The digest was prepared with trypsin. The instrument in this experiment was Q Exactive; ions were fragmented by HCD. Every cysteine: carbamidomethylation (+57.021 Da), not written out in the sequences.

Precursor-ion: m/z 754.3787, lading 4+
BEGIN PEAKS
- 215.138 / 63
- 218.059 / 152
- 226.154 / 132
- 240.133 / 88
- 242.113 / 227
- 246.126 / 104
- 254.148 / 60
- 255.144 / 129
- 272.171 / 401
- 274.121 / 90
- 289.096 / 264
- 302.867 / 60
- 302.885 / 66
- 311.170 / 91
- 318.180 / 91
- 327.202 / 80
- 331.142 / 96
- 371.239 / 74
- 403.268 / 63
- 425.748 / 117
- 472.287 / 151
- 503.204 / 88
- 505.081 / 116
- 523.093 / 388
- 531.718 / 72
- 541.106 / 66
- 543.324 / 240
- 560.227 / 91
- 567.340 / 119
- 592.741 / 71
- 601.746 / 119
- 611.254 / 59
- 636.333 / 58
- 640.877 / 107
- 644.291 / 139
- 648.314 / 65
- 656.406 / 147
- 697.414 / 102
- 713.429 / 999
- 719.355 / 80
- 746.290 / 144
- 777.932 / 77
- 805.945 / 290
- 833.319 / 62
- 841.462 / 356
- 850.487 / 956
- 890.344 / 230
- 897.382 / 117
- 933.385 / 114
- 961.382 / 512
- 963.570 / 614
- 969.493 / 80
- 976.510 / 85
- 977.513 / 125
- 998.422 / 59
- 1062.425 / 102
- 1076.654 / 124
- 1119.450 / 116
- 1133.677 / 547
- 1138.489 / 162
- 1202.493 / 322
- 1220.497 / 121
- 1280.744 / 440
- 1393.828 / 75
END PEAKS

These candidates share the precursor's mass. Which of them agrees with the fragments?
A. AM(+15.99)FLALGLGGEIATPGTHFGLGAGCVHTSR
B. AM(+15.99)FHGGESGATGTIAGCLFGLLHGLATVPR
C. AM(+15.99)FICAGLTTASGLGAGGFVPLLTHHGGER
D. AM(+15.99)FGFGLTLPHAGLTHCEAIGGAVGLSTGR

Final answer: B, AM(+15.99)FHGGESGATGTIAGCLFGLLHGLATVPR. Number of matched b and y ions: 0 for A, 28 for B, 0 for C and 0 for D.

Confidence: secure, 99%
Annotation: 215.138 internal TI; 218.059 internal GC; 246.126 internal CL-28; 255.144 y_2-17; 272.171 y_2; 274.121 internal CL; 289.096 internal AGC; 318.180 internal LFG; 331.142 internal GCL; 371.239 y_3; 425.748 y_8(2+); 472.287 y_4; 503.204 b_4; 531.718 b_11(2+); 543.324 y_5; 560.227 b_5; 567.340 y_11(2+); 601.746 b_13-18(2+); 640.877 y_12(2+); 656.406 y_6; 697.414 y_13(2+); 713.429 y_7; 746.290 b_7; 805.945 y_15(2+); 833.319 b_8; 841.462 y_16(2+); 850.487 y_8; 890.344 b_9; 897.382 b_10-64; 933.385 a_10; 961.382 b_10; 963.570 y_9; 1062.425 b_11; 1076.654 y_10; 1119.450 b_12; 1133.677 y_11; 1202.493 b_13-18; 1220.497 b_13; 1280.744 y_12; 1393.828 y_13